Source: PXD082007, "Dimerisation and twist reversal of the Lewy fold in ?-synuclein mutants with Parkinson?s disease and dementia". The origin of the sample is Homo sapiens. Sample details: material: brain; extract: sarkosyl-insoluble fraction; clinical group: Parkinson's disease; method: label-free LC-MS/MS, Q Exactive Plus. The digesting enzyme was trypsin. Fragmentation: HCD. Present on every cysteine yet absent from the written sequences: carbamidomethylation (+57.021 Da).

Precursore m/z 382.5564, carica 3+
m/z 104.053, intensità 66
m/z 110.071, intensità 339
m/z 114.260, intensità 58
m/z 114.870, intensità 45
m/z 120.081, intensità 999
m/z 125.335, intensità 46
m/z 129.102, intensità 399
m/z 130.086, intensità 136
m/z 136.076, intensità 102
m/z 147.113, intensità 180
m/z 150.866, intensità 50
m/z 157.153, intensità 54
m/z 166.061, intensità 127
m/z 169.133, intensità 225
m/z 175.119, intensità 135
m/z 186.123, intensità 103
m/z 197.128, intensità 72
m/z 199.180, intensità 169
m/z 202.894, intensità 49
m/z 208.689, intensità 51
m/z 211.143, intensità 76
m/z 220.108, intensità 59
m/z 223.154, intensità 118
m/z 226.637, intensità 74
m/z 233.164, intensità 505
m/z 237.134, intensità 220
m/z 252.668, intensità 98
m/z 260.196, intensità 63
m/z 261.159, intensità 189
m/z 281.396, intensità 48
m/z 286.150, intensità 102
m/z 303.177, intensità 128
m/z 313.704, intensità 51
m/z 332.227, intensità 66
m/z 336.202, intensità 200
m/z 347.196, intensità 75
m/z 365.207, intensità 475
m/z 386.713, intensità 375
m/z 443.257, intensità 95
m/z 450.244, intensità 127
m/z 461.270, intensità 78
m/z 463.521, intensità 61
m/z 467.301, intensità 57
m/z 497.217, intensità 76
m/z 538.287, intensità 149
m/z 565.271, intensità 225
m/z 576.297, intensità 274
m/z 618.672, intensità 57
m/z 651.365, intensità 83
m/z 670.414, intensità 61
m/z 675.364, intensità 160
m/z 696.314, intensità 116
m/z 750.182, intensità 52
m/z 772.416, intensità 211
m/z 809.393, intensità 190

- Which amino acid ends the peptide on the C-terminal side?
  K, lysine.

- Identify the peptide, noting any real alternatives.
  FILPVN(+0.98)EGKK [0.99]

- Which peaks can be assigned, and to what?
  120.081: Imm-F | 129.102: y1-H2O+ | 130.086: y1-NH3+ | 147.113: y1+ | 233.164: a2+ | 261.159: b2+ | 332.227: y3+ | 386.713: y7++ | 443.257: y8++ | 461.270: y4+ | 576.297: y5+ | 675.364: y6+ | 772.416: y7+